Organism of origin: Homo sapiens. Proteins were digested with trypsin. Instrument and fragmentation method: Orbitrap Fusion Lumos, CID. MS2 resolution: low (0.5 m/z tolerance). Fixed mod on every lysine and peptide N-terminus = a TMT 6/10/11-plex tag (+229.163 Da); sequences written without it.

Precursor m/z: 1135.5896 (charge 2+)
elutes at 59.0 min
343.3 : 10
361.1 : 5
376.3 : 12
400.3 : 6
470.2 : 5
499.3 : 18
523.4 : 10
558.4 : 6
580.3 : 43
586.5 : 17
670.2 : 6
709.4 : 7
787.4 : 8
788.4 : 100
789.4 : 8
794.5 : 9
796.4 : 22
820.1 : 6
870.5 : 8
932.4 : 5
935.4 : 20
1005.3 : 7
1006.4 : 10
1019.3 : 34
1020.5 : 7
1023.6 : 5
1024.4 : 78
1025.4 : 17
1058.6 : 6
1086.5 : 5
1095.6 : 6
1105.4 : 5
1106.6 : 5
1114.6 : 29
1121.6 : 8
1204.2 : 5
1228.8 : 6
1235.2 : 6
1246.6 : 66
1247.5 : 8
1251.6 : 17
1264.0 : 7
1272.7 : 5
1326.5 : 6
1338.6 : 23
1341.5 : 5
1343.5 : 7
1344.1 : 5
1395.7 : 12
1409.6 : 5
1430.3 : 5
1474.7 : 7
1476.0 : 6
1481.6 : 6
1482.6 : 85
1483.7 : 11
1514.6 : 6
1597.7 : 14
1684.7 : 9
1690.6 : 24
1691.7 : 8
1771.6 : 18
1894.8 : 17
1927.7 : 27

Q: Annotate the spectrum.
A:
- 376.3: y1
- 523.4: y2
- 580.3: y3
- 709.4: y4
- 796.4: y5
- 1024.4: y7
- 1251.6: y9
- 1338.6: y10
- 1395.7: y11
- 1482.6: y12
- 1597.7: y13
- 1684.7: y14
- 1771.6: y15
- 1927.7: y17
- 343.3: b1
- 400.3: b2
- 499.3: b3
- 586.5: b4
- 788.4: b6
- 932.4: b8
- 1019.3: b9
- 1246.6: b11
- 1343.5: b12
- 1474.7: b13
- 1690.6: b15
- 1894.8: b17
- 1006.4: y7-H2O
- 1121.6: y8-NH3
- 1114.6: b10-H2O
- 1326.5: b12-NH3
- 558.4: a4
- 789.4: b6 13C
- 1025.4: y7 13C
- 1247.5: b11 13C
- 1483.7: y12 13C
- 1691.7: b15 13C

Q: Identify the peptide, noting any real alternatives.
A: IGVSSDSGSINPMSEGFK (99%)

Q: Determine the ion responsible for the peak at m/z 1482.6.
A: The peak at m/z 1482.6 is the ion y12, which here means the last 12 residues (SGSINPMSEGFK), charge 1+.

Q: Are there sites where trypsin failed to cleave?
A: None.

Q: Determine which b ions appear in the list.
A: b1, b2, b3, b4, b6, b8, b9, b11, b12, b13, b15 and b17.